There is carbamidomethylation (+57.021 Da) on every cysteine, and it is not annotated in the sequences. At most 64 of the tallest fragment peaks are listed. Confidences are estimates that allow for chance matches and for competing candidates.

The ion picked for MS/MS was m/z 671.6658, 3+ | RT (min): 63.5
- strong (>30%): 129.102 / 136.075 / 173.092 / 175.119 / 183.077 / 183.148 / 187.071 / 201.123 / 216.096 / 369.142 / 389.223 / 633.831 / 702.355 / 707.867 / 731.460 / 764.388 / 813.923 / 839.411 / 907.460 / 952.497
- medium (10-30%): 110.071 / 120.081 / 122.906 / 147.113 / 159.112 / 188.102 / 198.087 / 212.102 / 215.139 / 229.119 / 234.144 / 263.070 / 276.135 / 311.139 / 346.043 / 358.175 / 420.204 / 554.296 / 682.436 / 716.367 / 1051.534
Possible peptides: {"EAGEVNFTNVLHNQEGVR": "highly likely, 90%"}
Mods: none
Calculated mass: 2011.9712 Da
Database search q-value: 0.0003
Source protein: RNA recognition motif-containing protein (TGME49_304760, S8GDK9)
Residues: 343-360
Protein's organism: Toxoplasma gondii
Observed mass: 2011.976 Da
Residues whose order the peaks leave open: E1-E4, N6-F7, T8-V10, N13-V17
Identified fragments: [(175.119, "y_1 +R"), (702.355, "y_6"), (839.411, "y_7 +H"), (952.497, "y_8 +L"), (633.831, "y_11^2+ +TNV"), (764.388, "y_13^2+ +NF"), (813.923, "y_14^2+ +V"), (183.077, "b_2-H2O"), (369.142, "b_4-H2O"), (173.092, "a_2"), (187.071, "GE internal"), (188.102, "TN-CO internal"), (198.087, "TN-H2O internal"), (201.123, "EV-CO internal"), (216.096, "TN internal"), (229.119, "EV internal"), (110.071, "H immonium"), (120.081, "F immonium")]

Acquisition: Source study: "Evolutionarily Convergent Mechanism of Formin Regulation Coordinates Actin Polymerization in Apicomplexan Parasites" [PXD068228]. Species sampled: Toxoplasma gondii ME49. Sample details: strain: ME49; extract: in-gel tryptic digest. The peptides result from digestion with trypsin. Note that the instrument was Orbitrap Eclipse.